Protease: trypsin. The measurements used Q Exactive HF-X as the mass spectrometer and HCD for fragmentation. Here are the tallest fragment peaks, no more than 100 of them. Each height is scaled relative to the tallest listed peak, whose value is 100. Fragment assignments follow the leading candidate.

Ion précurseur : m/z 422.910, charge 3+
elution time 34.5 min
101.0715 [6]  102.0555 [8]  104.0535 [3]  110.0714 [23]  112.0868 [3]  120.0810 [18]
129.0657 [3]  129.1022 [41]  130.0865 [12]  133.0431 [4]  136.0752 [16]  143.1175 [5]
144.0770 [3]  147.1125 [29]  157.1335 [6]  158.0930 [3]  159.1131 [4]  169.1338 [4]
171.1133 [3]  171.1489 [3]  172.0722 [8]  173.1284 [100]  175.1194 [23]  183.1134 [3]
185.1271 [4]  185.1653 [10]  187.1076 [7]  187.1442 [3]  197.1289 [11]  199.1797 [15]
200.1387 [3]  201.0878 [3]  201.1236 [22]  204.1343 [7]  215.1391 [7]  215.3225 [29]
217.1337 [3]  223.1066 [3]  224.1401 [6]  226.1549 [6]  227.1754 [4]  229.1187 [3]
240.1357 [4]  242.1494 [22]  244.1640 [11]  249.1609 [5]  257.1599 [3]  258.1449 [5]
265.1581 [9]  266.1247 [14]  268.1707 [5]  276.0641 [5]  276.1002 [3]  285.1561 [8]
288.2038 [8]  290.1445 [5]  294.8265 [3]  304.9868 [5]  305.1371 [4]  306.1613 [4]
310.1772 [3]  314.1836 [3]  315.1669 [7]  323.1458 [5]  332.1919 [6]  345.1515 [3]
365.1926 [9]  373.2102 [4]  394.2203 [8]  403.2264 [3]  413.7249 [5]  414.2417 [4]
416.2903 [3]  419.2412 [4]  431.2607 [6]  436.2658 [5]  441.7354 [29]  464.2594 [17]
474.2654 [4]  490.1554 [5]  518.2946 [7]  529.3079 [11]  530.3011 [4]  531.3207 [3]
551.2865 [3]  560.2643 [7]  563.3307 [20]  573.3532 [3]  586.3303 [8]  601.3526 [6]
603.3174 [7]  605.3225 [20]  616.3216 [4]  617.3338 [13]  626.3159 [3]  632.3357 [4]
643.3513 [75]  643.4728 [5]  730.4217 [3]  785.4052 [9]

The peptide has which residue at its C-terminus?
K, lysine.

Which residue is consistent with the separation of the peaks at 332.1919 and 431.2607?
Observed 99.0688, residue mass 99.0684, matched to valine (V).

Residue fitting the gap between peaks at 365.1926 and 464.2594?
Gap of 99.0668 observed, consistent with residue mass 99.0684 for valine (V).

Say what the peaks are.
mz,ion
101.07,a2
110.07,imm. H
129.07,b2
129.10,y1-H2O
130.09,y1-NH3
147.11,y1
187.11,y2-NH3
204.13,y2
266.12,b3
285.16,VQG internal
314.18,y3-H2O
315.17,y3-NH3
332.19,y3
365.19,b4
373.21,VVSS internal
431.26,y4
436.27,a5
464.26,b5
518.29,y5
563.33,b6
605.32,y6

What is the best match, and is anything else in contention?
AGHVVVVSSVQGK (prob. 99%)

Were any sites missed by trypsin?
No.

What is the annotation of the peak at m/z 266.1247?
The identity of the m/z 266.1247 peak is b3: the first 3 residues (AGH), charge 1+.

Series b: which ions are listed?
b2, b3, b4, b5 and b6.